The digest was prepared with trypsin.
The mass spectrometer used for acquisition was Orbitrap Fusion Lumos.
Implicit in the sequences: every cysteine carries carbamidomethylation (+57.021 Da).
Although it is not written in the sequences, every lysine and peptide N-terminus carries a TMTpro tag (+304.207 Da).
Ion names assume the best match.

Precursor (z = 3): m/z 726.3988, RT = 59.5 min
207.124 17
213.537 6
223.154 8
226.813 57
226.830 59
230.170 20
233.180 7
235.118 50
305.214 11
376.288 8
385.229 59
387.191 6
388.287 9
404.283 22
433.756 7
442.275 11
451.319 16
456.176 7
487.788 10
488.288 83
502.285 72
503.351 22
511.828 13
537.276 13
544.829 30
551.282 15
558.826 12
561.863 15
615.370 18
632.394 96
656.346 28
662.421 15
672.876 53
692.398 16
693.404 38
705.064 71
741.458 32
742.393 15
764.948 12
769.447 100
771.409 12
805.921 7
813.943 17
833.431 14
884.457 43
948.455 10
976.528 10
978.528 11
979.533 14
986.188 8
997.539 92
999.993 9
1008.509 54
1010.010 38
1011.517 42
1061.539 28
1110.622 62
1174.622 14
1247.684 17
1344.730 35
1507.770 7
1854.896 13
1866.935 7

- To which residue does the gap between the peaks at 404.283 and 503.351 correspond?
  A difference of 99.068 is observed; it matches valine (V), residue mass 99.068.

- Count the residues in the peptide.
  The peptide is 16 residues long.

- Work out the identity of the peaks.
  833.431 is y7, 948.455 is y8 +D, 1061.539 is y9 +L, 1174.622 is y10 +I, 656.346 is y11^2 +H, 404.283 is b1 +V, 503.351 is b2 +V, 632.394 is b3 +E, 769.447 is b4 +H, 385.229 is b4^2, 433.756 is b5^2 +P, 502.285 is b6^2 +H, 558.826 is b7^2 +I, 615.370 is b8^2 +L, 672.876 is b9^2 +D, 764.948 is b11^2 +IA, 884.457 is y8-CH4SO, 997.539 is y9-CH4SO, 1110.622 is y10-CH4SO, 1247.684 is y11-CH4SO, 1344.730 is y12-CH4SO, 376.288 is a1, 741.458 is a4, 705.064 is precursor-CH4SO^3, 305.214 is intact tag

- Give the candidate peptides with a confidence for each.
  VVEHPHILDIAQQAM[Oxidation]R - 99%

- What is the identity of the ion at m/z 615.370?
  m/z 615.370 represents b8^2, namely the first 8 residues (VVEHPHIL), charge 2+.

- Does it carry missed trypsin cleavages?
  There are none.

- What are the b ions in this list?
  b1, b2, b3, b4, b5, b6, b7, b8, b9 and b11.

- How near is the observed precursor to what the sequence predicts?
  The calculated m/z is 726.3989, so the error is -0.1 ppm.